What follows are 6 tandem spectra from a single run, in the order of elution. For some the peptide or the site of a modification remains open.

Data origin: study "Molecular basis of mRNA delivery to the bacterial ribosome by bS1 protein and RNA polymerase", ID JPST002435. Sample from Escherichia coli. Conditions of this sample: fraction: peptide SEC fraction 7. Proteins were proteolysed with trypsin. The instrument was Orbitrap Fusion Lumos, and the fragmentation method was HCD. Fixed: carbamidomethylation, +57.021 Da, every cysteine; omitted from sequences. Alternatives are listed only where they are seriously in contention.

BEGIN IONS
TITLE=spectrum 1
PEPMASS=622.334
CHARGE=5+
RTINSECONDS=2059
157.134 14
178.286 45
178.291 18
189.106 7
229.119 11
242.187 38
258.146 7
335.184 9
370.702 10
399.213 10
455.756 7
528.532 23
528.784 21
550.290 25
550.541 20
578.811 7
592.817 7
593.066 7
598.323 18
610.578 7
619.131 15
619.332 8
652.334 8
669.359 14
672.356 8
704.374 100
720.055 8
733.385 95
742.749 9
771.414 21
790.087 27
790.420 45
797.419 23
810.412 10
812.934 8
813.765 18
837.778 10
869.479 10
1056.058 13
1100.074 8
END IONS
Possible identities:
- LDNAALAAGISPNYINAHGKPQSISAETKR, probability 0.60
- none of these, probability 0.40
Precursor neutral mass: 3106.634 Da
Peak identities:
- 229.119: b(2)
- 258.146: GIS internal
- 550.290: y(10)-NH3^2
- 598.323: b(6)
- 652.334: b(7)-NH3
- 669.359: b(7)
- 704.374: y(19)^3
- 733.385: y(20)^3
- 790.087: y(22)^3
- 790.420: y(22)^3 M+1
- 797.419: b(9)
- 813.765: y(23)^3
- 1056.058: y(19)^2
- 1100.074: b(22)-H2O^2

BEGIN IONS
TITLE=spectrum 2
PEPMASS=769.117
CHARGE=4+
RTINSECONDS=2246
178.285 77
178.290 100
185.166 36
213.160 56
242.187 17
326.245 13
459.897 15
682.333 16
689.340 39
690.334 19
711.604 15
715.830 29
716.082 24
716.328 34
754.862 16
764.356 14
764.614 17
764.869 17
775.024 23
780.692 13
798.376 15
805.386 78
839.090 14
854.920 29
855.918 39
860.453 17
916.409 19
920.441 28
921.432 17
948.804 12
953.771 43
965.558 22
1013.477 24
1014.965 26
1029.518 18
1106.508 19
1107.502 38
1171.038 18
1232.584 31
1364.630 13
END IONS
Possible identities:
- LVIENYQGEGEMVTM[Oxidation]PNHPNKPEMGSR, probability 0.25
- LVIENYQGEGEMVTMPNHPNKPEM[Oxidation]GSR, probability 0.20
- LVIENYQGEGEM[Oxidation]VTMPNHPNKPEMGSR, probability 0.15
- none of these, probability 0.40
The site of the modification is ambiguous.
Precursor neutral mass: 3072.439 Da
Peak identities (first sequence):
- 185.166: a(2)
- 213.160: b(2)
- 326.245: b(3)
- 682.333: y(12)^2
- 764.614: precursor-H2O^4
- 764.869: precursor-H2O^4 M+1
- 860.453: b(7)
- 921.432: y(16)^2
- 1107.502: y(20)^2
- 1232.584: b(11)

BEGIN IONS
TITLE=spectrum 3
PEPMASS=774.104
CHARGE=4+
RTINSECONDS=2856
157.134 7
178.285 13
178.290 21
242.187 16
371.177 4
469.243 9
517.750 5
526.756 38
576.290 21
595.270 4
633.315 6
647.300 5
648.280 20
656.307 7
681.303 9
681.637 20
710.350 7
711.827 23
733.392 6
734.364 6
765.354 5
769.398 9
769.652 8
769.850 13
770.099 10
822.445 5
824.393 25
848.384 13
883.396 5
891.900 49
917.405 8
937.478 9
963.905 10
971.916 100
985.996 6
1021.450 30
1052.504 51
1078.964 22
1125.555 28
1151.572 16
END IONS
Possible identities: unidentified
Precursor neutral mass: 3092.387 Da

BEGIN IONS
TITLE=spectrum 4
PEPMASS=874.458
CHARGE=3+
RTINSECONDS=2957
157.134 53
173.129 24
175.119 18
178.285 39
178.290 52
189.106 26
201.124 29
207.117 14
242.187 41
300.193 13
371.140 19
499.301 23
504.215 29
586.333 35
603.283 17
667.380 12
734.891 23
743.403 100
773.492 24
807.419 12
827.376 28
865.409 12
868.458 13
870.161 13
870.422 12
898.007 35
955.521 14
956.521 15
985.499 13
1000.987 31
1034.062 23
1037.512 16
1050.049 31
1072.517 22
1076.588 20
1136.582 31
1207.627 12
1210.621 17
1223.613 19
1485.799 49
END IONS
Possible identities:
- [Gln->pyro-Glu]-QMQVGGKDPLVPEENDKTTVIALR, probability 0.90
Modifications: cyclisation to pyroglutamate on the N-terminus
Monoisotopic mass: 2620.3531 Da
Protein: DNA-directed RNA polymerase subunit omega (rpoZ, P0A802)
Taxon: Escherichia coli
Precursor neutral mass: 2620.352 Da
Peak identities:
- 175.119: y(1)
- 371.140: b(3)
- 734.891: y(13)-NH3^2
- 743.403: y(13)^2
- 773.492: y(7)
- 827.376: b(8)
- 868.458: precursor-H2O^3
- 898.007: y(16)^2
- 955.521: y(17)^2
- 1037.512: b(10)
- 1076.588: y(20)^2
- 1136.582: b(11)
- 1485.799: y(13)

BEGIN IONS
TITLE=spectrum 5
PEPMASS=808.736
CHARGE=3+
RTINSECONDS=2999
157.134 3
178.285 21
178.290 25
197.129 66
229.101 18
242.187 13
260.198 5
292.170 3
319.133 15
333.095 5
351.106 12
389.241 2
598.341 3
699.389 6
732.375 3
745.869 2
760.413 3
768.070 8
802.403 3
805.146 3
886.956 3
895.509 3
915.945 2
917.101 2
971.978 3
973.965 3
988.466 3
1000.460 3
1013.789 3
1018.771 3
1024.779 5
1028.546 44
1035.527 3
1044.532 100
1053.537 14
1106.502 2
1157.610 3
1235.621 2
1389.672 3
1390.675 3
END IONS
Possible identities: not identified
Precursor neutral mass: 2423.186 Da

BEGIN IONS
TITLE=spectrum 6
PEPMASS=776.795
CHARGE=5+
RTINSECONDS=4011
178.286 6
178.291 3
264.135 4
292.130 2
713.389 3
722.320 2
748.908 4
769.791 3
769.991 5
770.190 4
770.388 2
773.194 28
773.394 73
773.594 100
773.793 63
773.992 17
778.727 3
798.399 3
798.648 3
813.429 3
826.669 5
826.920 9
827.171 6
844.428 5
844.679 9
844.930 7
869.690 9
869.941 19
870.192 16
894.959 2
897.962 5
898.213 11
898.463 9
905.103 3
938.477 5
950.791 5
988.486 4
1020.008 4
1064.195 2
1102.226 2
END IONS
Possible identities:
- QYITALNIIHYMHDKYSYEASLMALHDRDVIR, probability 0.90
Modifications: none
Monoisotopic mass: 3878.9236 Da
Protein: Formate acetyltransferase 1 (pflB, P09373)
Taxon: Escherichia coli
Precursor neutral mass: 3878.939 Da
Peak identities:
- 264.135: a(2)
- 292.130: b(2)
- 713.389: y(12)^2
- 748.908: y(13)^2
- 773.194: precursor-H2O^5
- 773.394: precursor-NH3^5
- 773.594: precursor-NH3^5 M+1
- 773.793: precursor-NH3^5 M+2
- 773.992: precursor-NH3^5 M+3
- 813.429: y(14)^2
- 894.959: y(15)^2
- 905.103: y(22)^3
- 938.477: y(16)^2
- 950.791: y(23)^3
- 988.486: y(24)^3
- 1020.008: y(17)^2
- 1064.195: y(26)^3